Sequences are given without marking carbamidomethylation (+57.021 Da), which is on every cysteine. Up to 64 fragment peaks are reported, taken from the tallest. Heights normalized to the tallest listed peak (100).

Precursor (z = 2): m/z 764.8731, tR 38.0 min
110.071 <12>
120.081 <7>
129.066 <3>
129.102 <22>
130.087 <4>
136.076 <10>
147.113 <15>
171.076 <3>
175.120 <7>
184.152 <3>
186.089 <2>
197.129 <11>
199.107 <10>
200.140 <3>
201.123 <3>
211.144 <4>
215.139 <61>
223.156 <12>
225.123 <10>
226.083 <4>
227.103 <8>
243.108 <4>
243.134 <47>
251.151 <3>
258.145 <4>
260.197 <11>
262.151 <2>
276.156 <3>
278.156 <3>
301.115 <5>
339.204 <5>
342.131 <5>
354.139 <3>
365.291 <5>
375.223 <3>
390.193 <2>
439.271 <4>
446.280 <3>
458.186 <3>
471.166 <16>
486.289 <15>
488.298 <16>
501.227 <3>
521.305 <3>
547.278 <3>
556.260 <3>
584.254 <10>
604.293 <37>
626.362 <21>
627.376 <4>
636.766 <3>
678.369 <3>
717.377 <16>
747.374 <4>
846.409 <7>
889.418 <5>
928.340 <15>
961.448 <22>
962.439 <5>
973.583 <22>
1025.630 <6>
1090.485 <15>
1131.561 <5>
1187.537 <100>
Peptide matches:
1) EIVPEDEIGGDDLK, 0.99
Molecular formula: C65H105N15O27 | Precursor mass error: +0.8 ppm | Bond coverage: 11 of 13 | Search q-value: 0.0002 | Source protein: Microtubule-associated protein futsch (LOC725131, A0A7M7SP15)
Peak assignments:
- y1-H2O, 129.102
- y1-NH3, 130.087
- y1, 147.113
- internal VP, 197.129
- internal PE-CO, 199.107
- a2, 215.139
- b2-H2O, 225.123
- internal PE, 227.103
- b2, 243.134
- y2, 260.197
- internal PED, 342.131
- y3, 375.223
- y5, 547.278
- internal PEDEI, 584.254
- y6, 604.293
- y7, 717.377
- y8, 846.409
- y9, 961.448
- y10, 1090.485
- y11, 1187.537

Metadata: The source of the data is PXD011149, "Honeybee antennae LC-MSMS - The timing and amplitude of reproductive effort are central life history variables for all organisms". The analysed material came from Apis mellifera. Digestion was done with trypsin. Data were collected on Q Exactive.